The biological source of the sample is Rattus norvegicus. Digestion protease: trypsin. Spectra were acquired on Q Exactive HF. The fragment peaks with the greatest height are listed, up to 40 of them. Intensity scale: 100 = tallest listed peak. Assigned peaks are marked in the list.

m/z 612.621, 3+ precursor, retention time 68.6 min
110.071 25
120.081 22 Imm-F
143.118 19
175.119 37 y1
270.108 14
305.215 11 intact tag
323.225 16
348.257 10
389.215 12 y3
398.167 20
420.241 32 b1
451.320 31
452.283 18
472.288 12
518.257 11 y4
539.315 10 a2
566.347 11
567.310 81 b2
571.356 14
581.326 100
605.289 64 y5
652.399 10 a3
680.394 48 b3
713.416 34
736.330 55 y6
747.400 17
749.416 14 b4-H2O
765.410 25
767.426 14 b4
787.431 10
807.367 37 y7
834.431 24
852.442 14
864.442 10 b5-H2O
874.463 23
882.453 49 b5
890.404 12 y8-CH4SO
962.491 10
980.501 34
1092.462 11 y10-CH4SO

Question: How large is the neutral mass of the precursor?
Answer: 1834.841 Da, calculated as (m/z − 1.00728) × 3.

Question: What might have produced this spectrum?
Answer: (+304.21)-DFLSDM(+15.99)AMSEVDR, confident

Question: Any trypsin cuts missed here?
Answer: None were missed.

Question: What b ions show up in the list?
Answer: b1, b2, b3, b4 and b5.

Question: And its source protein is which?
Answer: Ras/Rap GTPase-activating protein SynGAP (Syngap1, Q9QUH6), residues 463 to 475.